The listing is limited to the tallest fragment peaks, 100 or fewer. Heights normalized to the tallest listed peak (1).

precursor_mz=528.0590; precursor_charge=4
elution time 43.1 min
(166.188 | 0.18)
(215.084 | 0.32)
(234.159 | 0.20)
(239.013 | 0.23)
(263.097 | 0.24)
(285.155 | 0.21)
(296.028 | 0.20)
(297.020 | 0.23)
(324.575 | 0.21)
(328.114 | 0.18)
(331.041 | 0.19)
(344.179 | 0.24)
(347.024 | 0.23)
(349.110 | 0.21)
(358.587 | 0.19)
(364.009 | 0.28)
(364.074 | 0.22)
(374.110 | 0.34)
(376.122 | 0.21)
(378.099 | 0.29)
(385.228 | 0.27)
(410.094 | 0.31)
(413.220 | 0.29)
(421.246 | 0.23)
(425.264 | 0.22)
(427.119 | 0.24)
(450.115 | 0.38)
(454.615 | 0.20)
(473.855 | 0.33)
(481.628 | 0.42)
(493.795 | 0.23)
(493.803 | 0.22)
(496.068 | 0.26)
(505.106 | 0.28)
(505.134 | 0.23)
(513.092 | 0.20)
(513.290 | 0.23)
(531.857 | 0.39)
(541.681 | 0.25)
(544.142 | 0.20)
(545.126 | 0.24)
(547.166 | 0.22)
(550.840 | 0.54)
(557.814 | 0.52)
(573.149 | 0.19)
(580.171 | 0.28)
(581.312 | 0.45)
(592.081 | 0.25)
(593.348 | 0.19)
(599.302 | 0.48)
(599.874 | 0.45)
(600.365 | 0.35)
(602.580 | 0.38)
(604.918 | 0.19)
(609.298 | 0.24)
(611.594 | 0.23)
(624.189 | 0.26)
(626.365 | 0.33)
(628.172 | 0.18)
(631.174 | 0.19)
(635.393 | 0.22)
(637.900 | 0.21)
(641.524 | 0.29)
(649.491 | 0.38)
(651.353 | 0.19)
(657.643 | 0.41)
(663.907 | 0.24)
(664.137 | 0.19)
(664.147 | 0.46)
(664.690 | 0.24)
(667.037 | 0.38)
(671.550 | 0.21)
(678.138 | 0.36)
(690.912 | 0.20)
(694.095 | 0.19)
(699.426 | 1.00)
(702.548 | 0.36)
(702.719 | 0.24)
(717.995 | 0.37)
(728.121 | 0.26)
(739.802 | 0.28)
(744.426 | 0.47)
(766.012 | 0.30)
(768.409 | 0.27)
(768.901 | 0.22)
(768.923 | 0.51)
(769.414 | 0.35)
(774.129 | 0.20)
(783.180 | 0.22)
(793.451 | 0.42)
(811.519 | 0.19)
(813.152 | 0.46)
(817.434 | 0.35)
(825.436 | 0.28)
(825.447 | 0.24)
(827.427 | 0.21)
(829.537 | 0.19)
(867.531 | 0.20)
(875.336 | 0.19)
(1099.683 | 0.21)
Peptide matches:
1) MAIPLWAGAVITGFRHKLK (0.90)
PTMs: none
Molecular formula: C100H161N27O21S
Monoisotopic mass: 2108.2081 Da
Error: -0.6 ppm
Share of listed intensity explained: 11%
Backbone bonds with an ion: 7 of 18
Neutral mass: 2108.207 Da
Explained peaks: 493.795 [y8^2+], 1099.683 [y9], 599.874 [y10^2+], 635.393 [y11^2+], 663.907 [y12^2+], 699.426 [y13^2+], 413.220 [b4], 690.912 [y13-17^2+], 385.228 [a4]

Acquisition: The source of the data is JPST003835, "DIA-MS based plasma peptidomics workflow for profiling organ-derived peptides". The sample was prepared from Mus musculus. The samples were not digested with a protease. Measurements were performed with timsTOF HT as the instrument.